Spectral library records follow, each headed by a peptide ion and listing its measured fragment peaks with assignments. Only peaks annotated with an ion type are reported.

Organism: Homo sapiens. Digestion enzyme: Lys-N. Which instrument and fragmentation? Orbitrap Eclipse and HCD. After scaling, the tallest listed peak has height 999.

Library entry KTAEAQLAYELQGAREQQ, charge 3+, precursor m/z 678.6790
m=136.075 h=626 = immonium Y
m=147.076 h=274 = y1
m=293.113 h=140 = internal YE
m=399.696 h=181 = y7-H2O²⁺
m=560.280 h=164 = y4
m=613.304 h=137 = y5-H2O
m=629.323 h=276 = b6
m=631.314 h=183 = y5
m=664.857 h=388 = b12-H2O²⁺
m=688.336 h=999 = y6
m=742.404 h=399 = b7
m=799.369 h=228 = y7-NH3
m=813.448 h=659 = b8
m=816.390 h=697 = y7
m=929.478 h=399 = y8
m=976.512 h=319 = b9
m=1058.536 h=130 = y9
m=1105.542 h=449 = b10
How sure: 99%